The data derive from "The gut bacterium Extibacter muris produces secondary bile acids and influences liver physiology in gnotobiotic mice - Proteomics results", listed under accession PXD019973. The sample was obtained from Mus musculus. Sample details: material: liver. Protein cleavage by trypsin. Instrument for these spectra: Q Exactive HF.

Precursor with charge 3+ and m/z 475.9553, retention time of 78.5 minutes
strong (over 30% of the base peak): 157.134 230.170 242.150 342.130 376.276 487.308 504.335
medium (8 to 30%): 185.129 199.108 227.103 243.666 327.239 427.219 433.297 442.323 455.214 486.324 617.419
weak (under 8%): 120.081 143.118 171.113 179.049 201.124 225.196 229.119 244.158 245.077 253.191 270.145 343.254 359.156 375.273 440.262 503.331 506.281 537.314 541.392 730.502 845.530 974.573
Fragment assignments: 376.276 -> y1 | 504.335 -> y2 | 617.419 -> y3 | 730.502 -> y4 | 845.530 -> y5 | 974.573 -> y6 | 185.129 -> b2 | 242.150 -> b3 | 486.324 -> y2-H2O | 487.308 -> y2-NH3 | 244.158 -> y2-NH3^2+ | 157.134 -> a2 | 143.118 -> int. IG-CO | 171.113 -> int. IG | 199.108 -> int. PE-CO | 201.124 -> int. DL-CO | 227.103 -> int. PE | 229.119 -> int. DL | 245.077 -> int. ED | 342.130 -> int. PED | 455.214 -> int. LPED | 230.170 -> tag ion
Rank 1: AIGLPEDLIQK(+229.16) (confidence 99%)
Modifications: a TMT 6/10/11-plex tag on K11; Precursor mass error: -0.1 ppm; Share of listed intensity explained: 85%; Backbone bonds with an ion: 8 of 10; Measured neutral mass: 1424.844 Da; Order not shown by the fragments: A1-I2, L4-P5